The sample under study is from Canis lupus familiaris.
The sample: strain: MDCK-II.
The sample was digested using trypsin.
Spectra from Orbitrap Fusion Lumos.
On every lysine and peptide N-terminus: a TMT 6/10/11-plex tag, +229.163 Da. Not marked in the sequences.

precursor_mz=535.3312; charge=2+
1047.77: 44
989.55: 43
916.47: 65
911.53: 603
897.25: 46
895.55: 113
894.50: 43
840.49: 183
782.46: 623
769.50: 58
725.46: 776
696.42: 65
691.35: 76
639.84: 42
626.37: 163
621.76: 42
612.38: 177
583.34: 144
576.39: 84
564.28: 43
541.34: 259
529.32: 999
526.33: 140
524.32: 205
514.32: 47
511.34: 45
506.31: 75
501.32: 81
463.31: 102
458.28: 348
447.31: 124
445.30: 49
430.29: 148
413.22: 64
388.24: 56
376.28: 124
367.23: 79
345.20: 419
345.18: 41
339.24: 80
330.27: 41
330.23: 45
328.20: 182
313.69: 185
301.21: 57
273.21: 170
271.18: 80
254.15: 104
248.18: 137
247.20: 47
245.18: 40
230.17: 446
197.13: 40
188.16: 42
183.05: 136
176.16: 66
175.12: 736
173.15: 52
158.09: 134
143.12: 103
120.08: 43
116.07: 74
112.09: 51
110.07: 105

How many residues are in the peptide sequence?
Number of residues: 8.

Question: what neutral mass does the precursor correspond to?
Taking the proton mass 1.00728 off the m/z and then multiplying by 2 gives 1068.648 Da.

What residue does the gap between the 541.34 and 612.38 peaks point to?
The peaks are 71.04 apart, matching alanine (A) with residue mass 71.04.

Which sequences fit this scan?
DLAPVGIR (prob. 98%)

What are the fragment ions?
b3: 529.32
y7: 725.46
y1: 175.12
b6: 782.46
intact tag: 230.17
b1: 345.20
b2: 458.28
y5: 541.34
y5-17: 524.32
y3-17: 328.20
y6: 612.38
b4: 626.37
a2: 430.29
precursor-18^2: 526.33
y1-17: 158.09
b7: 895.55
internal PVG: 254.15
a3: 501.32
y5^2: 271.18
internal PVGI: 367.23
imm(R-17): 112.09
internal PV: 197.13

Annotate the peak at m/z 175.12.
It is y1 at m/z 175.12: the last residue (R), charge 1+.